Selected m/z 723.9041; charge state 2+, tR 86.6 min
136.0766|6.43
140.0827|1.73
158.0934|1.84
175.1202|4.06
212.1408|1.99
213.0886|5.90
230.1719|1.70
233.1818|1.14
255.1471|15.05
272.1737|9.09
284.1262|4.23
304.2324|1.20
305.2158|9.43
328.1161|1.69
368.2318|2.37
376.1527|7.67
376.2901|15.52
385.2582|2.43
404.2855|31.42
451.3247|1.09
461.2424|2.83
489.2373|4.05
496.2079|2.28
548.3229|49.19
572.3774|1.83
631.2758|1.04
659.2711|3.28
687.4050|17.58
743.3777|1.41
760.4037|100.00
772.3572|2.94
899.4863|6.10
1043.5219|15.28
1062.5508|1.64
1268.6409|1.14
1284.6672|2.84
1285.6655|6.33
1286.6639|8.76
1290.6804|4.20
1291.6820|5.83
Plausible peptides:
* (+304.21)-VPADPDYLPR (confidence 0.99)
Modifications: a TMTpro tag on the N-terminus; Monoisotopic mass: 1445.7839 Da; Intensity explained: 88%; Bonds covered: 7 of 9; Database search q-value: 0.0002; Order not fixed by the main ion series: P2-A3, P5-D6
Peak labels: 136.0766 (Y immonium), 158.0934 (y_1-NH3), 175.1202 (y_1), 213.0886 (int. DP), 255.1471 (y_2-NH3), 272.1737 (y_2), 284.1262 (int. PAD), 305.2158 (intact tag), 328.1161 (int. DPD), 368.2318 (y_3-NH3), 376.1527 (int. PDY), 376.2901 (a_1), 385.2582 (y_3), 404.2855 (b_1), 489.2373 (int. PDYL), 496.2079 (int. PADPD), 548.3229 (y_4), 572.3774 (b_3), 659.2711 (int. PADPDY), 687.4050 (b_4), 743.3777 (y_6-NH3), 760.4037 (y_6), 899.4863 (b_6), 1043.5219 (y_9), 1062.5508 (b_7)

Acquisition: The sample derives from Mus musculus. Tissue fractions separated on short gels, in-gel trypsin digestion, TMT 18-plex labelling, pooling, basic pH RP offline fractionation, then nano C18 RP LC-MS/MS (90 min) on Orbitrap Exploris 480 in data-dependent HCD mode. Sample conditions: run type: fraction series; material: cerebellum; fraction: 54. The peptides result from digestion with trypsin. The measurements used Orbitrap Exploris 480 as the mass spectrometer and HCD for fragmentation.